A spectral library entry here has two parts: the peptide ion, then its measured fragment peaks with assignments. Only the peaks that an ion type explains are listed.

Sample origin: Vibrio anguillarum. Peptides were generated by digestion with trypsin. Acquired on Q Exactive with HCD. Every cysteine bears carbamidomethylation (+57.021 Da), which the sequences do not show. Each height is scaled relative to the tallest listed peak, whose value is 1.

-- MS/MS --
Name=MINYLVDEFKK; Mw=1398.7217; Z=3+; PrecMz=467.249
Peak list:
104.053=0.57 "M immonium"
120.081=0.30 "F immonium"
129.102=0.61 "y1-H2O"
130.086=0.11 "y1-NH3"
136.076=0.45 "Y immonium"
147.113=0.16 "y1"
185.165=0.05 "int(LV-CO)"
200.139=0.03 "int(IN-CO)"
213.160=0.03 "int(LV)"
215.103=0.06 "int(VD)"
217.083=0.03 "int(DE-CO)"
217.137=1.00 "a2"
228.134=0.18 "int(IN)"
245.077=0.12 "int(DE)"
245.132=0.13 "b2"
249.160=0.11 "int(YL-CO)"
250.119=0.53 "int(NY-CO)"
257.197=0.04 "y2-H2O"
267.158=0.04 "y4-H2O++"
275.208=0.13 "y2"
276.171=0.17 "int(FK)"
277.155=0.08 "int(YL)"
278.114=0.18 "int(NY)"
344.145=0.09 "int(VDE)"
359.175=0.21 "b3"
391.198=0.22 "int(INY)"
392.145=0.05 "int(DEF)"
422.276=0.12 "y3"
457.228=0.03 "int(LVDE)"
491.215=0.03 "int(VDEF)"
494.243=0.08 "a4"
521.285=0.03 "y8++"
522.239=0.08 "b4"
533.307=0.05 "y4-H2O"
551.319=0.10 "y4"
578.305=0.03 "y9++"
666.346=0.21 "y5"
765.415=0.23 "y6"
878.499=0.14 "y7"
1041.562=0.03 "y8"
Confidence: 0.99

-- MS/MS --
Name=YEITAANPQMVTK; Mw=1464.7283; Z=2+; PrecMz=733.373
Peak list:
101.071=0.05 "Q immonium"
102.055=0.09 "E immonium"
104.053=0.06 "M immonium"
129.102=0.23 "y1-H2O"
130.087=0.15 "y1-NH3"
136.076=1.00 "Y immonium"
147.113=0.18 "y1"
155.082=0.04 "int(TA-H2O)"
173.092=0.08 "int(TA)"
187.144=0.07 "int(IT-CO)"
197.129=0.10 "int(IT-H2O)"
212.103=0.04 "int(NP)"
215.139=0.22 "int(IT)"
226.119=0.23 "int(PQ)"
243.134=0.06 "int(EI)"
244.130=0.04 "int(TAA)"
248.161=0.14 "y2"
265.118=0.64 "a2"
293.113=0.92 "b2"
340.162=0.05 "int(NPQ)"
347.229=0.06 "y3"
357.158=0.20 "int(PQM)"
456.228=0.07 "int(PQMV)"
478.270=0.07 "y4"
703.382=0.16 "y6"
817.422=0.05 "y7"
888.462=0.05 "y8"
959.494=0.05 "y9"
1060.546=0.07 "y10"
Confidence: 0.99

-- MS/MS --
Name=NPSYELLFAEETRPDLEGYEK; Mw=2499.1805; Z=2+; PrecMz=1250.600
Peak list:
184.108=0.21 "a2"
185.092=0.12 "int(PS)"
193.097=0.14 "int(GY-CO)"
195.077=0.55 "b2-NH3"
212.103=1.00 "b2"
213.087=0.14 "int(PD)"
221.092=0.13 "int(GY)"
223.108=0.29 "int(SY-CO)"
243.134=0.12 "int(EL)"
251.103=0.23 "int(SY)"
258.145=0.32 "y2-H2O"
276.156=0.16 "y2"
281.125=0.92 "b3-H2O"
282.109=0.35 "b3-NH3"
293.113=0.32 "int(YE)"
299.136=0.22 "b3"
330.145=0.22 "int(PSY-H2O)"
348.156=0.19 "int(PSY)"
380.145=0.23 "int(SYE)"
406.197=0.18 "int(YEL)"
439.219=0.14 "y3"
444.188=0.32 "b4-H2O"
445.171=0.11 "b4-NH3"
462.200=0.11 "b4"
477.198=0.68 "int(PSYE)"
496.240=0.52 "y4"
573.231=0.17 "b5-H2O"
574.214=0.50 "b5-NH3"
590.283=0.41 "int(PSYEL)"
591.242=0.60 "b5"
625.284=0.15 "y5"
676.331=0.17 "a6"
687.299=0.36 "b6-NH3"
703.366=0.18 "int(PSYELL)"
704.322=0.50 "b6"
738.367=0.29 "y6"
800.387=0.19 "b7-NH3"
817.407=0.16 "b7"
950.444=0.19 "y8"
1193.574=0.14 "y20++"
1194.084=0.25 "y20++ iso1"
1207.598=0.31 "y10"
1336.640=0.22 "y11"
1465.676=0.20 "y12"
1466.687=0.22 "y12 iso1"
1536.715=0.52 "y13"
1666.780=0.12 "y14-NH3"
1683.784=0.70 "y14"
1762.832=0.14 "b15"
1796.872=0.36 "y15"
1909.943=0.18 "y16"
Confidence: 0.99